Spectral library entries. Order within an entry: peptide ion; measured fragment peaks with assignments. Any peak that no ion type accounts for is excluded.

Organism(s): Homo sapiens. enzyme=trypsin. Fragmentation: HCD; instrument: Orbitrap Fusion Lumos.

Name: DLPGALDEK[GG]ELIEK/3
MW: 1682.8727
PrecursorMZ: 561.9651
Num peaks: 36
147.113 8 y1
155.081 7 internal PG
201.123 100 a2
215.139 3 internal EL-28
226.119 17 internal PGA
229.118 14 b2
243.134 2 internal EL
258.145 12 y2-18
276.155 16 y2
339.203 6 internal LPGA
372.185 1 internal EK[GG]
389.241 9 y3
454.230 13 b5
485.269 2 internal K[GG]EL
485.928 6 y12^3
486.264 7 y12^3 M+1
492.771 2 y7-18^2
502.324 7 y4
559.296 1 y8^2
583.273 3 b10-17^2
600.298 5 internal LDEK[GG]
613.356 3 y5-18
615.827 1 y9^2
631.366 12 y5
651.355 2 y10^2
679.863 6 y11^2
719.390 5 y12-18^2
728.387 70 y12^2
873.501 6 y6
984.545 2 y7-18
985.533 1 y7-17
1002.542 10 y7
1117.569 17 y8
1230.649 7 y9
1301.684 3 y10
1358.710 6 y11
Posterior probability: 0.99